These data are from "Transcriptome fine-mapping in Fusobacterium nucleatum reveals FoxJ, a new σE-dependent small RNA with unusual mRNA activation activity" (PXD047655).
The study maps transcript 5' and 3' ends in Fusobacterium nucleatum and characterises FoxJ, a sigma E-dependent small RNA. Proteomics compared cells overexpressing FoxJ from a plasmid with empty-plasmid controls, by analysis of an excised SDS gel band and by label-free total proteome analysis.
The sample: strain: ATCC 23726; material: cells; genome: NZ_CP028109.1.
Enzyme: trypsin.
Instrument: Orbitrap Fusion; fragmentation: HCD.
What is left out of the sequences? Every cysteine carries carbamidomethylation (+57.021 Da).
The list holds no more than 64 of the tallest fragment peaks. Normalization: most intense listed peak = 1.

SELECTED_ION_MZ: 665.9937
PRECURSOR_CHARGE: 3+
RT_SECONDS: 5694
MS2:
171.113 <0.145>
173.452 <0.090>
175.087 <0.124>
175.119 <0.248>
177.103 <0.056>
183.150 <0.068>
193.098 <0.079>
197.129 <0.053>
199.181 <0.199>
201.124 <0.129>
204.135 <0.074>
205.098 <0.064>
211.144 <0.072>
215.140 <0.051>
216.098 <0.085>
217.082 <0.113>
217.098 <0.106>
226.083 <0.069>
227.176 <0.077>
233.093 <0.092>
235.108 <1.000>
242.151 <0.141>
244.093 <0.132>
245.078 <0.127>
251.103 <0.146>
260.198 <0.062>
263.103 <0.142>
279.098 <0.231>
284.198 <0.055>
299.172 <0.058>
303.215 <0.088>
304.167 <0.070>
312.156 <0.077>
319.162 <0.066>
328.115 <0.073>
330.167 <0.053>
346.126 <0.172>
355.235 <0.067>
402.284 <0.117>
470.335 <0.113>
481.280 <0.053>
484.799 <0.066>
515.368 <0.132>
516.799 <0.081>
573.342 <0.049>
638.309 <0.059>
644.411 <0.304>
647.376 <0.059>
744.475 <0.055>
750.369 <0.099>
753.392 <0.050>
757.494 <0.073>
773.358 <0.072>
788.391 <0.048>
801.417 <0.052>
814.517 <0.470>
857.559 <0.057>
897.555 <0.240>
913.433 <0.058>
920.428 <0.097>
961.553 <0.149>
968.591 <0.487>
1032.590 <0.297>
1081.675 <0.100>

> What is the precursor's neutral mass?
Take the m/z, subtract 1.00728, multiply what remains by 3, and you get 1994.959 Da.

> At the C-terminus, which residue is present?
That is arginine (R).

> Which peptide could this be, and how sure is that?
DFNETDEIAM[Oxidation]GIEIVKR (prob. 0.99)

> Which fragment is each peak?
mz,ion
175.119,y1
235.108,a2
263.103,b2
303.215,y2
328.115,int ETD-H2O
346.126,int ETD
402.284,y3
481.280,y8++
484.799,y9-CH4SO++
515.368,y4
516.799,y9++
573.342,y10++
644.411,y5
757.494,y6
801.417,y14-H2O++
814.517,y7
897.555,y8-CH4SO
961.553,y8
968.591,y9-CH4SO
1032.590,y9
1081.675,y10-CH4SO

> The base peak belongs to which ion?
What appears at m/z 235.108 is a2, namely the first 2 residues (DF), charge 1+, minus CO.

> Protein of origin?
Chaperonin GroEL (groEL, Q8R5X7), residues 426 to 442.

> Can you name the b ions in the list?
b2.